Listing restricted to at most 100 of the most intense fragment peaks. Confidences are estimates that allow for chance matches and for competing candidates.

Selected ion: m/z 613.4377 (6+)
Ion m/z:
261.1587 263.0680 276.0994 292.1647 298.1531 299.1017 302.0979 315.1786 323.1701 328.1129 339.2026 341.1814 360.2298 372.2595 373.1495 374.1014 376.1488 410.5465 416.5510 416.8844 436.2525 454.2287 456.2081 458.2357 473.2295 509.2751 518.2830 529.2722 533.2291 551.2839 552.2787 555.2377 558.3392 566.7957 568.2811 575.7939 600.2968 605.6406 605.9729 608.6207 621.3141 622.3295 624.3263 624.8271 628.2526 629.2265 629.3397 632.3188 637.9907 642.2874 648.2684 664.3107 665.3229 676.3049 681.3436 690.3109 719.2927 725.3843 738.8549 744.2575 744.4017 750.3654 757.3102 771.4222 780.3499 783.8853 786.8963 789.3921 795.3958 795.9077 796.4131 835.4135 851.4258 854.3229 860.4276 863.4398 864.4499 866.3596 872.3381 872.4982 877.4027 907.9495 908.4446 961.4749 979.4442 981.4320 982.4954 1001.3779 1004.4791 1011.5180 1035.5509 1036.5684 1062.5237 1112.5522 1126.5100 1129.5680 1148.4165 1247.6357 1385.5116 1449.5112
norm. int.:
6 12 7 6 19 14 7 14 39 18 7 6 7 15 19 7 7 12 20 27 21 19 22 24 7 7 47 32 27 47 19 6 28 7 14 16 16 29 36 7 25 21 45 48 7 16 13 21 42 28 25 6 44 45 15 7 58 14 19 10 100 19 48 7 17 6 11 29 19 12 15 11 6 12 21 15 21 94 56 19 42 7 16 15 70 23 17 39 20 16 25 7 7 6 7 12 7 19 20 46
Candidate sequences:
1) KPDDWDDEM[Oxidation]DGEWEPPQIDNPDYKGEWKPK 99%
Modifications: oxidation on M9
Monoisotopic mass: 3674.5784 Da
Share of listed intensity explained: 51%
Bonds covered: 20 of 29
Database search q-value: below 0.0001
Protein: Calreticulin (MEDL_18512, A0A8S3R7D4)
Organism: Mytilus edulis
Neutral mass: 3674.583 Da
What each peak is:
y3 372.2595
y4 558.3392
y6 744.4017
y7 872.4982
y8 1035.5509
y8++ 518.2830
y9++ 575.7939
y10 1247.6357
y10++ 624.3263
y10+++ 416.5510
y11++ 681.3436
y12++ 738.8549
y13++ 795.3958
y15++ 907.9495
y15+++ 605.6406
y16+++ 637.9907
b3 341.1814
b4 456.2081
b5 642.2874
b6 757.3102
b7 872.3381
b8 1001.3779
b9 1148.4165
b12 1449.5112
y8-H2O++ 509.2751
y9-H2O++ 566.7957
b3-H2O 323.1701
b7-H2O 854.3229
b12-CH4SO 1385.5116
internal-DGE 302.0979
internal-PDD 328.1129
internal-PQI 339.2026
internal-GEW 373.1495
internal-PDY 376.1488
internal-PPQI 436.2525
internal-PQID 454.2287
internal-PPQID 551.2839
internal-PPQIDN 665.3229
internal-PDYKGE 690.3109
y10+++ isotope 416.8844
y15+++ isotope 605.9729
y10++ isotope 624.8271

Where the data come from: Organism: Mytilus edulis. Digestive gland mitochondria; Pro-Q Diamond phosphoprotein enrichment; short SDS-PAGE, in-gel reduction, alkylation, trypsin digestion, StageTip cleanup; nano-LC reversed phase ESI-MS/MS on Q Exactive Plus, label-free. Sample conditions: material: digestive gland mitochondria; extract: phosphoprotein enrichment; treatment: hypoxia-reoxygenation (10 min anoxia, 15 min reoxygenation). Digest: trypsin.